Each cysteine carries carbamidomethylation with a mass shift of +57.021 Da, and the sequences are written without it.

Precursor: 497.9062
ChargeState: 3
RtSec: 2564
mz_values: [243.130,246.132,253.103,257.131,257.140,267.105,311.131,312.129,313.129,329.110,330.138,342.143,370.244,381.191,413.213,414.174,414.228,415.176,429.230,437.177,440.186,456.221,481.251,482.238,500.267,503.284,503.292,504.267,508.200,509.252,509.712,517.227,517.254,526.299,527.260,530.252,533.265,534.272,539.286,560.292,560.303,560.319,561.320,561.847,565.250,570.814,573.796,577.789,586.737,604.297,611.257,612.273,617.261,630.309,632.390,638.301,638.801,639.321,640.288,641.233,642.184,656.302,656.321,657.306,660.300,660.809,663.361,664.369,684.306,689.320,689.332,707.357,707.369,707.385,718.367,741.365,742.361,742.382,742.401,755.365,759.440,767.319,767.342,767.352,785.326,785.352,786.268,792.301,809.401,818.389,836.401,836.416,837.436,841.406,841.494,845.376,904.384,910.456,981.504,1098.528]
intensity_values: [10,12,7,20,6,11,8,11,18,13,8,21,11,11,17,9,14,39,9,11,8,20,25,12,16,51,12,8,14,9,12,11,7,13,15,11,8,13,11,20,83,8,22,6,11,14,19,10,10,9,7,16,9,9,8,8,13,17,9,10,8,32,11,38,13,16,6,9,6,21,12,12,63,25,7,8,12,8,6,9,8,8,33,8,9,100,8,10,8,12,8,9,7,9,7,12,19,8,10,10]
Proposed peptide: EHFIEEFGDQLK, probability 99%
PTMs: none
Formula: C68H98N16O22
Precursor mass error: -4.9 ppm
Intensity explained: 31%
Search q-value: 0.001
Protein's organism: Candidatus Lokiarchaeum
Observed mass: 1490.697 Da
Order not fixed by the main ion series: E1-H2, D9-K12
Annotated peaks: 267.105 (b2+); 370.244 (y3-H2O+); 414.174 (b3+); 503.284 (y4+); 509.252 (b4-H2O+); 527.260 (b4+); 560.303 (y5+); 604.297 (y10-H2O++); 638.301 (b5-H2O+); 656.302 (b5+); 707.369 (y6+); 767.342 (b6-H2O+); 785.352 (b6+); 818.389 (y7-H2O+); 836.416 (y7+)

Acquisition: Organism(s): Candidatus Lokiarchaeum ossiferum. Experimental condition: material: formaldehyde-crosslinked cell lysate; treatment: IgG beads (control); extract: immunoprecipitation, on-bead digest. The protein sample was treated with trypsin for digestion. The instrument used was timsTOF HT.